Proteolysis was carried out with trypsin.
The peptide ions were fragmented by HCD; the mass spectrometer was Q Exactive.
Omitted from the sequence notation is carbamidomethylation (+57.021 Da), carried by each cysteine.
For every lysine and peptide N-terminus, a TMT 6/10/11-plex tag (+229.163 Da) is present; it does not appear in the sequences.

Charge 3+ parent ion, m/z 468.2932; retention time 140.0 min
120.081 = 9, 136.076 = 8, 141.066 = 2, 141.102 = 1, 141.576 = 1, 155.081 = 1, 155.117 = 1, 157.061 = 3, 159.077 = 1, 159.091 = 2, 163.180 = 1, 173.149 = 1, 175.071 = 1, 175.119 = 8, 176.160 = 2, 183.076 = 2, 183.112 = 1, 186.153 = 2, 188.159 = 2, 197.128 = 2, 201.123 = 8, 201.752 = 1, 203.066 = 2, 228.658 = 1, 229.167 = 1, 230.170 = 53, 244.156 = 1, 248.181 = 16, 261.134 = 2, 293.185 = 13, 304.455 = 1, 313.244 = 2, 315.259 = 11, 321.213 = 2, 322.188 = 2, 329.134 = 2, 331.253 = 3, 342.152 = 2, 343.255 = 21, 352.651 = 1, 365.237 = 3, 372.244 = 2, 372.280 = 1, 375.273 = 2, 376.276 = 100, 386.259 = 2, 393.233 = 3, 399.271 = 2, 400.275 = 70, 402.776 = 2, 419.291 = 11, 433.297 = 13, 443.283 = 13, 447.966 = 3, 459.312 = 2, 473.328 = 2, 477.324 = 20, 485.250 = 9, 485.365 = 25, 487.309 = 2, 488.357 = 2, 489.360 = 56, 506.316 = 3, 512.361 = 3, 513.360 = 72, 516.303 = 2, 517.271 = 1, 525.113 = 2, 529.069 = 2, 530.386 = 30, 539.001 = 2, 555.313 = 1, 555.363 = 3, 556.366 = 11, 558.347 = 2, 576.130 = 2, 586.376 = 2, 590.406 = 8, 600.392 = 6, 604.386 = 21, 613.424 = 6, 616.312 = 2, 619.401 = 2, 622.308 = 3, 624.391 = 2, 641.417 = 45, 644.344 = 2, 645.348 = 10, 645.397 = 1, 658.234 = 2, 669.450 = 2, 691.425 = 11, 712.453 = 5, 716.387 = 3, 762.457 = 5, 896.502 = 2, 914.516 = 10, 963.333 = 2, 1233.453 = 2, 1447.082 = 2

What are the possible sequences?
- LGLQASDIK	confident

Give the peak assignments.
376.276 -> y1, 489.360 -> y2, 604.386 -> y3, 691.425 -> y4, 762.457 -> y5, 343.255 -> b1, 400.275 -> b2, 513.360 -> b3, 641.417 -> b4, 712.453 -> b5, 914.516 -> b7, 586.376 -> y3-H2O, 624.391 -> b4-NH3, 896.502 -> b7-H2O, 315.259 -> a1, 372.280 -> a2, 485.365 -> a3, 613.424 -> a4, 141.066 -> internal AS-H2O, 159.077 -> internal AS, 175.071 -> internal SD-CO, 203.066 -> internal SD, 230.170 -> tag ion

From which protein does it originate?
Conserved oligomeric Golgi complex subunit 2 (COG2, Q14746), residues 709 to 717.

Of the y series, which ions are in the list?
y1, y2, y3, y4 and y5.

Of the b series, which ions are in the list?
b1, b2, b3, b4, b5 and b7.